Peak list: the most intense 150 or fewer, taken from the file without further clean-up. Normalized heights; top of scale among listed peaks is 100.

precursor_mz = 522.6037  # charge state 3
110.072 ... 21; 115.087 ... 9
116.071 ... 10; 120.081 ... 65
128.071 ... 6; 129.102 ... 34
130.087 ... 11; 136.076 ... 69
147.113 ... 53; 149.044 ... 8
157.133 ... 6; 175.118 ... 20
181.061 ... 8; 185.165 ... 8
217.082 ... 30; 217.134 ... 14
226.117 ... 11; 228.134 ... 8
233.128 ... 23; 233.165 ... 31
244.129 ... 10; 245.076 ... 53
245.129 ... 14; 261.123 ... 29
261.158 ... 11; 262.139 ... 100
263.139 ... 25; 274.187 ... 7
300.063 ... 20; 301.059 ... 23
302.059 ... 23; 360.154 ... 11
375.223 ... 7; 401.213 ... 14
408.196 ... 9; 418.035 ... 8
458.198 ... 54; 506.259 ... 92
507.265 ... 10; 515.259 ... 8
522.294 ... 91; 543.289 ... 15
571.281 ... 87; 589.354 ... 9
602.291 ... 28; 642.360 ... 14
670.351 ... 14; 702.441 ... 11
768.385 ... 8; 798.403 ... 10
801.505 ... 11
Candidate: RDGEIVQYVPFDK
Estimated confidence: 0.99
Alternative assignments: n/a
Chemical formula: C71H108N18O22
Calculated monoisotopic mass: 1564.7886 Da
Precursor error: +0.5 ppm
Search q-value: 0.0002
Precursor neutral mass: 1564.789 Da
Order not shown by the fragments: R1-E4, Y8-V9, P10-F11
Peak annotations: [(120.081, "immonium F"), (129.102, "y1-H2O"), (130.087, "y1-NH3"), (136.076, "immonium Y"), (147.113, "y1"), (217.134, "internal PF-CO"), (228.134, "internal VQ"), (244.129, "y2-H2O"), (245.129, "internal PF"), (262.139, "y2"), (263.139, "internal YV"), (360.154, "internal PFD"), (458.198, "b4"), (506.259, "y4"), (507.265, "y4 isotope"), (543.289, "a5"), (571.281, "b5"), (670.351, "b6"), (768.385, "y6"), (798.403, "b7")]

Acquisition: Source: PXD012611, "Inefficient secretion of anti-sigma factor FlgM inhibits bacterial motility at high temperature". organism=Escherichia coli. The sample: run type: fraction series; material: cells; pool: peptides of all growth temperatures (37°C and 42°C); extract: high pH reversed-phase peptide fraction. Enzyme: trypsin. Spectra from Q Exactive.